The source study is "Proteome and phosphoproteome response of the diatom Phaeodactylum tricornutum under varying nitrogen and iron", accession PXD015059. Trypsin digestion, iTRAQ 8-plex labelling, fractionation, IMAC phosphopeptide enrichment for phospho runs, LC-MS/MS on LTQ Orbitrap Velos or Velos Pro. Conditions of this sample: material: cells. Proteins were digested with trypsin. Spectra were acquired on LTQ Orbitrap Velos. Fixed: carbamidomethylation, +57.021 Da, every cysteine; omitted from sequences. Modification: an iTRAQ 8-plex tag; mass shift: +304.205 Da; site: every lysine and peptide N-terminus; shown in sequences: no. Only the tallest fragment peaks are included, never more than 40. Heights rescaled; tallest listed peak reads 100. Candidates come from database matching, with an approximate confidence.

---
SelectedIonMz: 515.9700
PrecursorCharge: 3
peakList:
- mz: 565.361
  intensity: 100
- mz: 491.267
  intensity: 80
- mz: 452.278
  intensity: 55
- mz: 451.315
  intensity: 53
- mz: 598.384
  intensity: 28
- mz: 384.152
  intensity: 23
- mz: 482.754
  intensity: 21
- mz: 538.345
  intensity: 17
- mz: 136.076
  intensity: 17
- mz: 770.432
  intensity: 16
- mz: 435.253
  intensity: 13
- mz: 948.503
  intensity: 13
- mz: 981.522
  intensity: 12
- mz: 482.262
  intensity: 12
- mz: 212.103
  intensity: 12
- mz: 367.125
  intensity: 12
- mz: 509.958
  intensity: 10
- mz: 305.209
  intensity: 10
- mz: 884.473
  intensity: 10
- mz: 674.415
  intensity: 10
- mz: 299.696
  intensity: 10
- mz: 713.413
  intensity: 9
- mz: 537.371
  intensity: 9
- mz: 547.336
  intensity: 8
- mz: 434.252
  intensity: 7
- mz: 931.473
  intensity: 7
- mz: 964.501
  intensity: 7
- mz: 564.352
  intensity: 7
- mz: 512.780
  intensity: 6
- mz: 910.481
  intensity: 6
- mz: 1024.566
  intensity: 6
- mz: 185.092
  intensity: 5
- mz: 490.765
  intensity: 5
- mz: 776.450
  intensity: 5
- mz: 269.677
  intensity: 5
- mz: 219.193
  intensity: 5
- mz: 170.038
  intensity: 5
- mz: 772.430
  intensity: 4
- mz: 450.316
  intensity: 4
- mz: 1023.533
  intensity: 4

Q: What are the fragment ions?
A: [(565.36, "b2"), (491.27, "y6++"), (452.28, "b1"), (451.32, "y1"), (598.38, "y2"), (384.15, "PNGD internal"), (482.75, "y6-NH3++"), (770.43, "y4"), (948.50, "b6"), (981.52, "y6"), (482.26, "y6-H2O++"), (212.10, "PN internal"), (509.96, "p-H2O+++"), (305.21, "tag ion"), (884.47, "y5"), (299.70, "y2++"), (713.41, "y3"), (537.37, "a2"), (931.47, "b6-NH3"), (964.50, "y6-NH3"), (776.45, "b4")]

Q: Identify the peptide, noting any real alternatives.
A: FIPNGDFK
How sure: firm, 99%
Could also be: none found

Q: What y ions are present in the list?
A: y1, y2, y3, y4, y5 and y6.

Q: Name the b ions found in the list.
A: b1, b2, b4 and b6.

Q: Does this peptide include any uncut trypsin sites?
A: The peptide contains none.